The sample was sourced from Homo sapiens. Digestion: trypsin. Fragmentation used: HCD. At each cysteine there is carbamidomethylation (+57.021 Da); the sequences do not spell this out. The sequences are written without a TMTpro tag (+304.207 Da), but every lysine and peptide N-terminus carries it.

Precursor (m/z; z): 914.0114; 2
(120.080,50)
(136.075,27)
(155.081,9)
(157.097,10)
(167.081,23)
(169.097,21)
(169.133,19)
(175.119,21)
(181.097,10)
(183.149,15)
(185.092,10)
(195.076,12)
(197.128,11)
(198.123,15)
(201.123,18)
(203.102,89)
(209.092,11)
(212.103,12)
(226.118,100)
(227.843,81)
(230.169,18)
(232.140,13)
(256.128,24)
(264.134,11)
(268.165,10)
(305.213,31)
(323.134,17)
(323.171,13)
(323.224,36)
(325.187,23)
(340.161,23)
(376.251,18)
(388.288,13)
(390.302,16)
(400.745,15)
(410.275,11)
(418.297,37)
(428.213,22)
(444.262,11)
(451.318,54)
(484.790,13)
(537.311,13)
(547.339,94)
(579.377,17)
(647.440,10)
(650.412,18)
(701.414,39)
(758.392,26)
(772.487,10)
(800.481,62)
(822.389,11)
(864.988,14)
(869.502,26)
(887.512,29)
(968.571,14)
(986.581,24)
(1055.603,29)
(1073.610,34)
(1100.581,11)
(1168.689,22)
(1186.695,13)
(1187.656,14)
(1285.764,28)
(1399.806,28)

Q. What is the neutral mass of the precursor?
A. Applying (m/z − 1.00728) × 2 yields 1826.008 Da.

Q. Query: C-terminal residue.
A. That is serine (S).

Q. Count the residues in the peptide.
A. Number of residues: 15.

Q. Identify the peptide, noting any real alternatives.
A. IEPGVSVSLVNPQPS
ID confidence: confident
Alternative assignments: none

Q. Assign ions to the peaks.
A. [(203.102, "y2"), (428.213, "y4"), (418.297, "b1"), (547.339, "b2"), (701.414, "b4"), (800.481, "b5"), (887.512, "b6"), (986.581, "b7"), (1073.610, "b8"), (1186.695, "b9"), (1285.764, "b10"), (1399.806, "b11"), (185.092, "y2-H2O"), (869.502, "b6-H2O"), (968.571, "b7-H2O"), (1055.603, "b8-H2O"), (1168.689, "b9-H2O"), (390.302, "a1"), (772.487, "a5"), (323.171, "internal-PQP"), (340.161, "internal-NPQ"), (305.213, "intact tag")]

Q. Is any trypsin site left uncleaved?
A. No missed sites.